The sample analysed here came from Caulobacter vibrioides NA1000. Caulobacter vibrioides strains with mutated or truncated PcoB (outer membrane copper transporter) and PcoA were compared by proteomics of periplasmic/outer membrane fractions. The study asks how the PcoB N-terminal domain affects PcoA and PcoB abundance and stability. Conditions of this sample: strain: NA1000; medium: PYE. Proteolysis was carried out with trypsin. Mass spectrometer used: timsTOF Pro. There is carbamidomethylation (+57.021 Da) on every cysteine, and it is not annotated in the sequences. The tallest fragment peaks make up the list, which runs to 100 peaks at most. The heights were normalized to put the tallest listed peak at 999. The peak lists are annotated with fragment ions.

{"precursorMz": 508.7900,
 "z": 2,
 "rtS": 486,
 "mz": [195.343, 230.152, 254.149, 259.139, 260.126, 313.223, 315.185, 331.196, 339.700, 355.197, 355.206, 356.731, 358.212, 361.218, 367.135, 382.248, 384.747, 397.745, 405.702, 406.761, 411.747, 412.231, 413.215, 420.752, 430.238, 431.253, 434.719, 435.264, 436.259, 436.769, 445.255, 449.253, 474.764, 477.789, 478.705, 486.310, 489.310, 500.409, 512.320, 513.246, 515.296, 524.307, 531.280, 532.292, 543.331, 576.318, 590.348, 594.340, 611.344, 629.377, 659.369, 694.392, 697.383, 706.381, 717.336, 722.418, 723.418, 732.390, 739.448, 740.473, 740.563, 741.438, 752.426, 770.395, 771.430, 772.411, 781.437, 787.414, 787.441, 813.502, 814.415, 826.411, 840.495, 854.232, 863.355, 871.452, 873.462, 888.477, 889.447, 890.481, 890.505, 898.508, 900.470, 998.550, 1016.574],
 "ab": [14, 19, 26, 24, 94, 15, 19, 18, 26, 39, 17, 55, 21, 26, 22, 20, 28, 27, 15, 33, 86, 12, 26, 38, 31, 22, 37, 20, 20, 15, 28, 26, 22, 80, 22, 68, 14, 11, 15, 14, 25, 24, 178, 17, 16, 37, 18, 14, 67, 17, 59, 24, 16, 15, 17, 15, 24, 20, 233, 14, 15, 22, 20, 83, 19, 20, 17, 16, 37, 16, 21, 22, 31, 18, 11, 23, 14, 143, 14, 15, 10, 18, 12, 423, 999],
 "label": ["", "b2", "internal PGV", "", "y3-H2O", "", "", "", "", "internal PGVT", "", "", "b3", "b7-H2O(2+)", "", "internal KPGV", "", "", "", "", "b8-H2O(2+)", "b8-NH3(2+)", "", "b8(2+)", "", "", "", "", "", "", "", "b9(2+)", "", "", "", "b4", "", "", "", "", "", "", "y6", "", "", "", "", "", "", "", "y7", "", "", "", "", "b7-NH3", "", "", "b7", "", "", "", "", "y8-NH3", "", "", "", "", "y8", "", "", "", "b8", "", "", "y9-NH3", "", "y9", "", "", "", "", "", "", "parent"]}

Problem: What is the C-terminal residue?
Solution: T, that is, threonine.

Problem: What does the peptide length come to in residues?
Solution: 10 residues in total.

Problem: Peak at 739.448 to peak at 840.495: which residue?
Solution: Taking the difference yields 101.047, in agreement with threonine (T), residue mass 101.048.

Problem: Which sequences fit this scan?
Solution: KTQKPGVTGT (very strong)

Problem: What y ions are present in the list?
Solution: y6, y7, y8 and y9.

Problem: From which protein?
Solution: TonB-dependent receptor (CCNA_00858, A0A0H3C6P3), residues 168 to 177.

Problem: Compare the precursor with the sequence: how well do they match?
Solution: The calculated m/z equals 508.7904; accordingly, the error equals -0.7 ppm.

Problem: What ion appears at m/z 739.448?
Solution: That peak, m/z 739.448, is b7: the first 7 residues (KTQKPGV), charge 1+.